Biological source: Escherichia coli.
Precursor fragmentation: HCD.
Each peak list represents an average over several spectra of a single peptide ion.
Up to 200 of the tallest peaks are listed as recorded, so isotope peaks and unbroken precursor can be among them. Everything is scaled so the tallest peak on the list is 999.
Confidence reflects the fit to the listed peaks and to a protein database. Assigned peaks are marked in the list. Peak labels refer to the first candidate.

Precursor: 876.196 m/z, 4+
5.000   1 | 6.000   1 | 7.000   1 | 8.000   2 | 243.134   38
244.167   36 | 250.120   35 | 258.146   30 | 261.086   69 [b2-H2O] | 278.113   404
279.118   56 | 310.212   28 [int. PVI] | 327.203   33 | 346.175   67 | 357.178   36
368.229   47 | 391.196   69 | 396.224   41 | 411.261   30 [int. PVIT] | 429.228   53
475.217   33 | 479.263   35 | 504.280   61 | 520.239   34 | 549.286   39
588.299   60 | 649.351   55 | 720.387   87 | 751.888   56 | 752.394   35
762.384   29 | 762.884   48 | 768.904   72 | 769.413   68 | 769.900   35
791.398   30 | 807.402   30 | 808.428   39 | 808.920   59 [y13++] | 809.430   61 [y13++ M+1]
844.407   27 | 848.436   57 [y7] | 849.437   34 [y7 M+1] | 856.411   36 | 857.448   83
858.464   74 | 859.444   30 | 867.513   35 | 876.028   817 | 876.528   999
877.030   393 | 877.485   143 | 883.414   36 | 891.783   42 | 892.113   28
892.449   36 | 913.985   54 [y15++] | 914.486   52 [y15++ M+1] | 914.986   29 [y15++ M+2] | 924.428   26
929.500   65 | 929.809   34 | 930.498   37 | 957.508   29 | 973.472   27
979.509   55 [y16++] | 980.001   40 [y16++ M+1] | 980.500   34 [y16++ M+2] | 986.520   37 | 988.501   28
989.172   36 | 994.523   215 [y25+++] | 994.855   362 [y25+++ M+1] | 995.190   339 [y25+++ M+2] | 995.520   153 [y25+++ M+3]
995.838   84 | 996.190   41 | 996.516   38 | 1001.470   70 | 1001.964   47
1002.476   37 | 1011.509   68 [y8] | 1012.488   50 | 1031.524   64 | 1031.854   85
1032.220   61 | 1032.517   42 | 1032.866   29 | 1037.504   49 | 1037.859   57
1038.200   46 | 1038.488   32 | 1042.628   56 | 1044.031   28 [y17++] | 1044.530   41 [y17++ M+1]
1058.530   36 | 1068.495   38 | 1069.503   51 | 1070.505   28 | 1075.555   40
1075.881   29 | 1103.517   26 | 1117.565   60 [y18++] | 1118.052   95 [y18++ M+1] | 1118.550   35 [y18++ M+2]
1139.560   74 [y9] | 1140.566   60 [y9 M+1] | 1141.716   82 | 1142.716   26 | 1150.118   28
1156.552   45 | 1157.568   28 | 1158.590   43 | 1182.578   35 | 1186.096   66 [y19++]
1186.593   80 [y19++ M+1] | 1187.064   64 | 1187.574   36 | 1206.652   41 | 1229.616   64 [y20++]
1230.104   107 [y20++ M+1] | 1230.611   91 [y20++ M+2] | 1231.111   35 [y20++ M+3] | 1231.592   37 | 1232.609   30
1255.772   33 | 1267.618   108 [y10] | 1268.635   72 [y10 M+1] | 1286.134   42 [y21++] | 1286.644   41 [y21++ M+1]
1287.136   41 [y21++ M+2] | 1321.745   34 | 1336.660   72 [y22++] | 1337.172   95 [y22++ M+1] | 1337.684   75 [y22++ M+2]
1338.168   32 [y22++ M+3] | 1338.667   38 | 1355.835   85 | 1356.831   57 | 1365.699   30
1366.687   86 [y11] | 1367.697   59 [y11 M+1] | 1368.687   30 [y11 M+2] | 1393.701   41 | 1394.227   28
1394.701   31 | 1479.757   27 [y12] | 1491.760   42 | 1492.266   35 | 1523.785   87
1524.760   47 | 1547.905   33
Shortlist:
1) YN(deam)IEPVITLSHFEMPLHLVQQYGSWTNRK	99%
Modifications: deamidation on N2 | Elemental formula: C161H241N41O45S | Theoretical neutral mass: 3500.7551 Da | Matched intensity: 32% | Cleavages seen: 16 of 28 | Species: Escherichia coli | Stretches of unproven order: Y1-E4, P5-I7, P15-L16, G23-K29